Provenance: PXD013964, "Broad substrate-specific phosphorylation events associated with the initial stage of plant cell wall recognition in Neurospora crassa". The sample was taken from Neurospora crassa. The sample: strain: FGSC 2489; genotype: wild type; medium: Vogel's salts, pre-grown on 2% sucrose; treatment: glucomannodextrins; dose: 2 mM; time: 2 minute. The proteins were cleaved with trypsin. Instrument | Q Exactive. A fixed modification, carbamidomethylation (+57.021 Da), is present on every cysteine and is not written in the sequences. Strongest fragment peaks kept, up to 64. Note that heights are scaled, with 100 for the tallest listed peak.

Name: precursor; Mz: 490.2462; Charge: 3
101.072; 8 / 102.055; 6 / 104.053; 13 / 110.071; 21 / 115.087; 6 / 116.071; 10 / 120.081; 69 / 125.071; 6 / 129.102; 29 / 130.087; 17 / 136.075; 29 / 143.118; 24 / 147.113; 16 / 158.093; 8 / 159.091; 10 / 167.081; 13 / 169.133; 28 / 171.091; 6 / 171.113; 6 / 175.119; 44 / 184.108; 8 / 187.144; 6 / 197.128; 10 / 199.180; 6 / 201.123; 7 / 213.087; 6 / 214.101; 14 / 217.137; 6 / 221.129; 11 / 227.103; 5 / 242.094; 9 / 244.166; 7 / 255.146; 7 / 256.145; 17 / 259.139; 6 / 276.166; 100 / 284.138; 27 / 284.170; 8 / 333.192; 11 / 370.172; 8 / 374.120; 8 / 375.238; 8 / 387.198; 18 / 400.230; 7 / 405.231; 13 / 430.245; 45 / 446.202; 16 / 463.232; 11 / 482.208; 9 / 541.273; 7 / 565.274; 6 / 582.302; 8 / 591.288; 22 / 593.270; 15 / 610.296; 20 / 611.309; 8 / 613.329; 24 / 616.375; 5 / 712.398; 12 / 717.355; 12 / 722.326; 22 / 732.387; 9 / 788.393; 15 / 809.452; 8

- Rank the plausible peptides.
  KYGNFAAGTEPWK, 99%

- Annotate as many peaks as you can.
  m/z 120.08: imm. F
m/z 430.25: y(3)
m/z 129.10: y(1)-H2O
m/z 136.08: imm. Y
m/z 610.30: b(5)
m/z 130.09: y(1)-NH3
m/z 147.11: y(1)
m/z 446.20: b(4)-NH3
m/z 788.39: y(7)
m/z 593.27: b(5)-NH3
m/z 717.36: y(6)
m/z 333.19: y(2)
m/z 463.23: b(4)
m/z 159.09: imm. W
m/z 582.30: a(5)
m/z 541.27: y(4)-H2O
m/z 102.06: imm. E

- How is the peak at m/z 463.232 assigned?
  Assignment for m/z 463.232: b(4), i.e. the first 4 residues (KYGN), charge 1+.

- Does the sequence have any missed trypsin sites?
  1; cleavage was missed after K1.

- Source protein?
  Rab GDP dissociation inhibitor (NCU05288, Q7S909), residues 58 to 70.